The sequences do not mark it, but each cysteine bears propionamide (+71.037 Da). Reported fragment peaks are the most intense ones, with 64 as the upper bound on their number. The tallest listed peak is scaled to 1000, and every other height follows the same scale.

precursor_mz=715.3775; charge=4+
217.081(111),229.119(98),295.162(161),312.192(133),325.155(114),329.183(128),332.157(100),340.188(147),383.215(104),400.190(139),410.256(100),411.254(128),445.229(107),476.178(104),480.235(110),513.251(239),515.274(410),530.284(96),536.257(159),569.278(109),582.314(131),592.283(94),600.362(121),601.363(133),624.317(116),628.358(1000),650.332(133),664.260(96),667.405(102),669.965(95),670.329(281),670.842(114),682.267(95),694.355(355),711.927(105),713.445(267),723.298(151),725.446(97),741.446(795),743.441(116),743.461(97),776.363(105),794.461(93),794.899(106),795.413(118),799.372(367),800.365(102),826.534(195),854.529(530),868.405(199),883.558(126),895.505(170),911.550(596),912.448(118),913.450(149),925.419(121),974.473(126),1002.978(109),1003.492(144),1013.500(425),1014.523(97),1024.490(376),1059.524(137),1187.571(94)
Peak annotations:
y(3)+: 383.22
y(5)+: 569.28
y(6)+: 670.33
y(7)+: 799.37
y(7)++: 400.19
y(8)+: 912.45
y(9)+: 1013.50
y(12)++: 670.84
y(14)++: 794.90
y(17)++: 974.47
y(18)++: 1002.98
y(19)++: 1059.52
b(4)+: 515.27
b(5)+: 628.36
b(6)+: 741.45
b(7)+: 854.53
b(8)+: 911.55
y(4)-H2O+: 480.24
a(5)+: 600.36
a(6)+: 713.45
a(7)+: 826.53
a(8)+: 883.56
int. TD: 217.08
int. TIET: 445.23
int. PDFFTD: 723.30
Hits:
1. RALCLLLGPDFFTDVITIETADHAR | 0.99
Mods: only the fixed ones
Theoretical neutral mass: 2857.4796 Da
Error: +0.4 ppm
Matched intensity: 56%
Cleavages seen: 13 of 24
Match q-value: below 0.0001
Protein's organism: Homo sapiens
Neutral mass: 2857.481 Da
Order not fixed by the main ion series: R1-C4, P9-F11, F12-T13, D14-I16, A21-D22, H23-R25

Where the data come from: Sample: Homo sapiens. Cleavage enzyme: trypsin. These spectra were measured on timsTOF Pro.